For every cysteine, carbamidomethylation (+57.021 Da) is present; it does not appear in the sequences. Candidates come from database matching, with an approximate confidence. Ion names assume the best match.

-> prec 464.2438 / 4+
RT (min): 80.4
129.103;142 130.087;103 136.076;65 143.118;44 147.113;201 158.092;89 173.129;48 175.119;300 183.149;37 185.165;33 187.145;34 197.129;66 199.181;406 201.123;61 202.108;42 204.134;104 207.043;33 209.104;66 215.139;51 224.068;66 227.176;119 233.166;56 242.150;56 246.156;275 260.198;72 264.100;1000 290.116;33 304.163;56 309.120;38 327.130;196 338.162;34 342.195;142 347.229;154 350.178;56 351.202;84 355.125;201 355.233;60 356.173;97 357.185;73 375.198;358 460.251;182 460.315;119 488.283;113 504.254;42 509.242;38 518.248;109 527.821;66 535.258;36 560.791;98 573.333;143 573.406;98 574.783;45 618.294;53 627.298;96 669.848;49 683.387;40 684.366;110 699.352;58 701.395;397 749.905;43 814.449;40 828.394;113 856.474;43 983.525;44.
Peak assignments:
m/z 158.09: y1-NH3
m/z 175.12: y1
m/z 246.16: y2
m/z 338.16: b3-H2O
m/z 356.17: b3
m/z 357.19: y3-H2O
m/z 375.20: y3
m/z 488.28: y4
m/z 527.82: y9^2
m/z 535.26: b9^2
m/z 574.78: b10-H2O^2
m/z 618.29: b11-H2O^2
m/z 627.30: b11^2
m/z 749.91: y13^2
Match: FAHGEEELRPSLIEAR - confident, 99%
Molecular formula: C81H128N24O26 | Bonds covered: 8 of 15 | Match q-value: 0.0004 | Organism: Caenorhabditis elegans | Order taken from the database: F1-H3, G4-E7, L8-R9, P10-S11
Likely interfering peptide: LIQLGVER, charge 2, m/z 464.29; its peaks: b2 227.18, y2 304.16, b3 355.23, y4 460.25, y5 573.33, y6 701.40

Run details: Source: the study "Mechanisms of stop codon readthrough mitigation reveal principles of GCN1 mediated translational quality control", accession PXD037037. The study's record names Caenorhabditis elegans and Homo sapiens. Worm lysates were used for GFP-Trap or UV-crosslinked biotinylated-probe mRNA pull-down. Bound proteins were digested on-bead with the iST kit (trypsin) and measured label-free on a Q Exactive HF. The proteins had been digested by trypsin. Tandem mass spectra were obtained on Q Exactive HF by means of HCD fragmentation.